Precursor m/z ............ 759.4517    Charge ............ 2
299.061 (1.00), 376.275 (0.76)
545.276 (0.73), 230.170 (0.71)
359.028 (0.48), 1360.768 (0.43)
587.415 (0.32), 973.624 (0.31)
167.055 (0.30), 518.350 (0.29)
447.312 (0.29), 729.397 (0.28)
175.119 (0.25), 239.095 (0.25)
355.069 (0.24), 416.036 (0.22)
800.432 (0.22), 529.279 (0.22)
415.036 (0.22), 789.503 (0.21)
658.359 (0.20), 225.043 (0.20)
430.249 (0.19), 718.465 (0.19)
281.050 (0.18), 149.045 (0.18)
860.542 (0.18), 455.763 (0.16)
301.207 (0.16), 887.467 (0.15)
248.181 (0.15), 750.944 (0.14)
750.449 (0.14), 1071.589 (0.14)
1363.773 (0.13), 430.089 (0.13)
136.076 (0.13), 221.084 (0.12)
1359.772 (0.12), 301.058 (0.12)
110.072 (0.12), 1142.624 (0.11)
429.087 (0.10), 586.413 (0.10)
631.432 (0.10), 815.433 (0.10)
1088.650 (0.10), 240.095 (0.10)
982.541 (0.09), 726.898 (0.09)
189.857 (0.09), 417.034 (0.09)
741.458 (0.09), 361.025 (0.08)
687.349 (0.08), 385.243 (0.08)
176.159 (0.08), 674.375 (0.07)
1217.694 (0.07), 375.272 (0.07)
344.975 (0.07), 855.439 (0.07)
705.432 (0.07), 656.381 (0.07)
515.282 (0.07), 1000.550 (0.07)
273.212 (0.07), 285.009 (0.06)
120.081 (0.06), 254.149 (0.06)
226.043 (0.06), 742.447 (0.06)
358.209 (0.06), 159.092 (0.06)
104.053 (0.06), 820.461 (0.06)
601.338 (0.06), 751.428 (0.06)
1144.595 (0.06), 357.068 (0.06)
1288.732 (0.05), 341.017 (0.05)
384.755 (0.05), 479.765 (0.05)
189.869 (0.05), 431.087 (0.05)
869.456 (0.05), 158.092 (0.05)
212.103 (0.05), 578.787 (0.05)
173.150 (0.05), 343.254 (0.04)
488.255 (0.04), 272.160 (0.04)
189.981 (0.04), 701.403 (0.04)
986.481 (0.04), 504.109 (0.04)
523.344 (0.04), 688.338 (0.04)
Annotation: y1 (376.275); y2 (447.312); y3 (518.350); y4 (631.432); y5 (718.465); y6 (789.503); y7 (860.542); y8 (973.624); y9 (1088.650); y10 (1217.694); b1 (301.207); b2 (430.249); b3 (545.276); b4 (658.359); b5 (729.397); b6 (800.432); b7 (887.467); b8 (1000.550); b9 (1071.589); b10 (1142.624); b7-H2O (869.456); b8-H2O (982.541); a1 (273.212); a5 (701.403); p-H2O²⁺ (750.449); p-NH3²⁺ (750.944); int. ASI-H2O (254.149); int. ASI (272.160); intact tag (230.170)
Interpretation: (tmt)-AEDLAASIAAK(tmt)
Estimated confidence: 0.99
Elemental formula: C61[13C]8H118N14[15N]2O21 | Intensity explained: 41% | Backbone bonds with an ion: 10 of 10 | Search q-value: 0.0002 | Protein's organism: Oceanidesulfovibrio marinus | Measured neutral mass: 1516.889 Da
Probably mixed in: (tmt)-EELVDITDK(tmt) [z=2] - b2 (488.255); b3 (601.338); y4 (705.432); b5 (815.433); y5 (820.461); b8 (1144.595)

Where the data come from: Source organism: Oceanidesulfovibrio marinus. Peptides were generated by digestion with trypsin. For these measurements the instrument was Q Exactive Plus and fragmentation was done by HCD.